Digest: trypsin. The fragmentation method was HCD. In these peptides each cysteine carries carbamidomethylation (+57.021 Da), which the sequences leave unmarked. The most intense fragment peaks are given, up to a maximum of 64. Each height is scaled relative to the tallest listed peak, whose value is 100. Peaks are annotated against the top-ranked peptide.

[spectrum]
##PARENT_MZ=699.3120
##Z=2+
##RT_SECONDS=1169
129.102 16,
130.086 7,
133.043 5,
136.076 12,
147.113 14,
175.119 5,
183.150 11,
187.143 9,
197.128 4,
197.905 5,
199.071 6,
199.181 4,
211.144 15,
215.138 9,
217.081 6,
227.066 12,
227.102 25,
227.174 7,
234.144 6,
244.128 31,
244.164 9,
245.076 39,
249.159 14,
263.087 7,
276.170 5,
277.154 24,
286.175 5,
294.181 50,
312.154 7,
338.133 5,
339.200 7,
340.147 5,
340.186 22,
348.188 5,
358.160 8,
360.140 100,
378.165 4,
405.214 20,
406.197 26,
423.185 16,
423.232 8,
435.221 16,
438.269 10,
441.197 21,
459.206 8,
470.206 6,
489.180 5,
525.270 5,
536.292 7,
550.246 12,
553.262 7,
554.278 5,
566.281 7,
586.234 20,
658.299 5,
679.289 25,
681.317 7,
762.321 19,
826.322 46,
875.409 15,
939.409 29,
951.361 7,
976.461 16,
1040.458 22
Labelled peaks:
m/z 147.11: y(1)
m/z 234.14: y(2)
m/z 348.19: y(3)
m/z 435.22: y(4)
m/z 550.25: y(5)
m/z 679.29: y(6)
m/z 340.15: y(6)++
m/z 826.32: y(7)
m/z 939.41: y(8)
m/z 470.21: y(8)++
m/z 1040.46: y(9)
m/z 245.08: b(2)
m/z 358.16: b(3)
m/z 459.21: b(4)
m/z 129.10: y(1)-H2O
m/z 130.09: y(1)-NH3
m/z 762.32: y(7)-CH4SO
m/z 875.41: y(8)-CH4SO
m/z 976.46: y(9)-CH4SO
m/z 227.07: b(2)-H2O
m/z 441.20: b(4)-H2O
m/z 554.28: b(5)-H2O
m/z 217.08: a(2)
Peptide call: EDLTLM[Oxidation]EDSNSK, 0.99
Cleavages seen: 10 of 11
Protein: Myosin-10 (Myh10, A0A2B4SU04)
Organism: Stylophora pistillata